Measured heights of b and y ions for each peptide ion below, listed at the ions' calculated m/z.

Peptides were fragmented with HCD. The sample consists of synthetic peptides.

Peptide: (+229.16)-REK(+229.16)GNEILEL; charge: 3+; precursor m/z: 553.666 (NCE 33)
<peak mz="132.10" i="303"/> = y1
<peak mz="261.14" i="121"/> = y2
<peak mz="374.23" i="30"/> = y3
<peak mz="522.32" i="61"/> = b5++
<peak mz="572.84" i="121"/> = y8++
<peak mz="586.84" i="878"/> = b6++
<peak mz="643.39" i="999"/> = b7++
<peak mz="699.93" i="757"/> = b8++
<peak mz="764.45" i="605"/> = b9++

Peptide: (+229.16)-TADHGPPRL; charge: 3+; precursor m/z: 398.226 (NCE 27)
<peak mz="132.10" i="10"/> = y1
<peak mz="241.66" i="60"/> = y4++
<peak mz="288.20" i="20"/> = y2
<peak mz="327.67" i="460"/> = b4++
<peak mz="331.22" i="30"/> = b1
<peak mz="338.70" i="130"/> = y6++
<peak mz="356.18" i="240"/> = b5++
<peak mz="385.26" i="170"/> = y3
<peak mz="396.21" i="10"/> = y7++
<peak mz="402.26" i="60"/> = b2
<peak mz="404.71" i="30"/> = b6++
<peak mz="482.31" i="400"/> = y4
<peak mz="517.28" i="999"/> = b3
<peak mz="539.33" i="619"/> = y5
<peak mz="654.34" i="30"/> = b4
<peak mz="711.36" i="20"/> = b5

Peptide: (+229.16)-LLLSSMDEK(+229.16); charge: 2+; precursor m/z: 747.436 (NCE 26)
<peak mz="343.25" i="649"/> = b1
<peak mz="376.28" i="290"/> = y1
<peak mz="456.34" i="629"/> = b2
<peak mz="505.32" i="999"/> = y2
<peak mz="569.42" i="609"/> = b3
<peak mz="576.31" i="10"/> = y8++
<peak mz="620.35" i="160"/> = y3
<peak mz="656.45" i="270"/> = b4
<peak mz="743.49" i="100"/> = b5
<peak mz="751.39" i="130"/> = y4
<peak mz="838.42" i="260"/> = y5
<peak mz="874.53" i="70"/> = b6
<peak mz="925.45" i="589"/> = y6
<peak mz="989.55" i="669"/> = b7
<peak mz="1038.53" i="370"/> = y7
<peak mz="1118.60" i="140"/> = b8
<peak mz="1151.62" i="400"/> = y8

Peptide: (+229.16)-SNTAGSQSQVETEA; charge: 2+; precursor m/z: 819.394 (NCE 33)
<peak mz="219.10" i="100"/> = y2
<peak mz="317.20" i="30"/> = b1
<peak mz="320.15" i="150"/> = y3
<peak mz="431.25" i="90"/> = b2
<peak mz="449.19" i="20"/> = y4
<peak mz="532.29" i="300"/> = b3
<peak mz="603.33" i="709"/> = b4
<peak mz="660.35" i="609"/> = b5
<peak mz="747.38" i="569"/> = b6
<peak mz="875.44" i="759"/> = b7
<peak mz="962.47" i="460"/> = b8
<peak mz="1090.53" i="999"/> = b9
<peak mz="1189.60" i="400"/> = b10
<peak mz="1318.64" i="260"/> = b11

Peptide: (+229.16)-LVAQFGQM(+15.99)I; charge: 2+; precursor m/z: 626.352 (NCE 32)
<peak mz="132.10" i="20"/> = y1
<peak mz="279.14" i="539"/> = y2
<peak mz="343.25" i="130"/> = b1
<peak mz="407.20" i="30"/> = y3
<peak mz="442.32" i="200"/> = b2
<peak mz="464.22" i="20"/> = y4
<peak mz="513.36" i="270"/> = b3
<peak mz="611.29" i="40"/> = y5
<peak mz="641.42" i="999"/> = b4
<peak mz="788.49" i="350"/> = b5
<peak mz="845.51" i="340"/> = b6
<peak mz="973.57" i="350"/> = b7
<peak mz="1120.60" i="20"/> = b8

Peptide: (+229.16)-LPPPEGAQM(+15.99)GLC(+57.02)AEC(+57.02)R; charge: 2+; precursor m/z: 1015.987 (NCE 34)
<peak mz="175.12" i="30"/> = y1
<peak mz="335.15" i="100"/> = y2
<peak mz="343.25" i="999"/> = b1
<peak mz="440.31" i="110"/> = b2
<peak mz="464.19" i="10"/> = y3
<peak mz="535.23" i="20"/> = y4
<peak mz="695.26" i="30"/> = y5
<peak mz="747.81" i="120"/> = y13++
<peak mz="763.46" i="10"/> = b5
<peak mz="796.34" i="380"/> = y14++
<peak mz="808.34" i="10"/> = y6
<peak mz="844.86" i="779"/> = y15++
<peak mz="865.37" i="50"/> = y7
<peak mz="1012.40" i="10"/> = y8
<peak mz="1268.52" i="30"/> = y11
<peak mz="1494.61" i="50"/> = y13
<peak mz="1591.67" i="30"/> = y14
<peak mz="1688.72" i="110"/> = y15

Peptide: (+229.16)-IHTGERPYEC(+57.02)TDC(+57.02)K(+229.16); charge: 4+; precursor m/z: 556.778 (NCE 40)
<peak mz="240.66" i="210"/> = b2++
<peak mz="268.66" i="80"/> = y2++
<peak mz="291.18" i="70"/> = b3++
<peak mz="308.51" i="10"/> = b6+++
<peak mz="319.69" i="20"/> = b4++
<peak mz="343.25" i="490"/> = b1
<peak mz="376.28" i="789"/> = y1
<peak mz="384.22" i="30"/> = b5++
<peak mz="395.22" i="40"/> = b8+++
<peak mz="438.23" i="110"/> = b9+++
<peak mz="462.27" i="120"/> = b6++
<peak mz="480.31" i="270"/> = b2
<peak mz="491.58" i="10"/> = b10+++
<peak mz="510.79" i="30"/> = b7++
<peak mz="536.31" i="999"/> = y2
<peak mz="581.36" i="20"/> = b3
<peak mz="592.32" i="190"/> = b8++
<peak mz="638.38" i="20"/> = b4
<peak mz="651.33" i="480"/> = y3
<peak mz="656.85" i="599"/> = b9++
<peak mz="736.86" i="70"/> = b10++
<peak mz="752.38" i="140"/> = y4
<peak mz="767.42" i="50"/> = b5
<peak mz="787.39" i="20"/> = b11++
<peak mz="822.37" i="50"/> = y11++
<peak mz="844.90" i="70"/> = b12++
<peak mz="872.90" i="30"/> = y12++
<peak mz="912.41" i="20"/> = y5
<peak mz="923.53" i="10"/> = b6
<peak mz="1041.45" i="10"/> = y6
<peak mz="1204.52" i="10"/> = y7
<peak mz="1301.57" i="10"/> = y8

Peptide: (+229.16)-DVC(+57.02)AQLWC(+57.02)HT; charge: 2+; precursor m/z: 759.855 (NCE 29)
<peak mz="257.12" i="999"/> = y2
<peak mz="345.20" i="180"/> = b1
<peak mz="417.16" i="559"/> = y3
<peak mz="444.27" i="130"/> = b2
<peak mz="603.23" i="180"/> = y4
<peak mz="604.30" i="160"/> = b3
<peak mz="675.33" i="200"/> = b4
<peak mz="700.33" i="250"/> = b9++
<peak mz="716.32" i="60"/> = y5
<peak mz="803.39" i="809"/> = b5
<peak mz="916.48" i="899"/> = b6
<peak mz="1102.56" i="340"/> = b7
<peak mz="1174.51" i="20"/> = y9
<peak mz="1262.59" i="290"/> = b8

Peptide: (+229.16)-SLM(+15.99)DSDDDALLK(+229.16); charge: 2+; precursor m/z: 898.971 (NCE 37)
<peak mz="317.20" i="569"/> = b1
<peak mz="376.28" i="999"/> = y1
<peak mz="430.29" i="350"/> = b2
<peak mz="489.36" i="549"/> = y2
<peak mz="577.32" i="40"/> = b3
<peak mz="602.44" i="230"/> = y3
<peak mz="673.48" i="689"/> = y4
<peak mz="692.35" i="130"/> = b4
<peak mz="779.38" i="20"/> = b5
<peak mz="788.51" i="330"/> = y5
<peak mz="894.41" i="40"/> = b6
<peak mz="903.53" i="280"/> = y6
<peak mz="1009.43" i="50"/> = b7
<peak mz="1018.56" i="90"/> = y7
<peak mz="1105.59" i="360"/> = y8
<peak mz="1124.46" i="110"/> = b8
<peak mz="1195.50" i="70"/> = b9
<peak mz="1220.62" i="110"/> = y9
<peak mz="1308.58" i="50"/> = b10
<peak mz="1367.66" i="10"/> = y10
<peak mz="1421.67" i="30"/> = b11

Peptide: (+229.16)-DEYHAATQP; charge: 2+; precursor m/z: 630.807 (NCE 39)
<peak mz="116.07" i="60"/> = y1
<peak mz="244.13" i="20"/> = y2
<peak mz="345.20" i="70"/> = b1
<peak mz="387.68" i="999"/> = b4++
<peak mz="423.20" i="490"/> = b5++
<peak mz="458.72" i="210"/> = b6++
<peak mz="474.24" i="200"/> = b2
<peak mz="509.25" i="40"/> = b7++
<peak mz="573.27" i="20"/> = b8++
<peak mz="637.30" i="549"/> = b3
<peak mz="774.36" i="140"/> = b4
<peak mz="845.40" i="70"/> = b5
<peak mz="916.44" i="30"/> = b6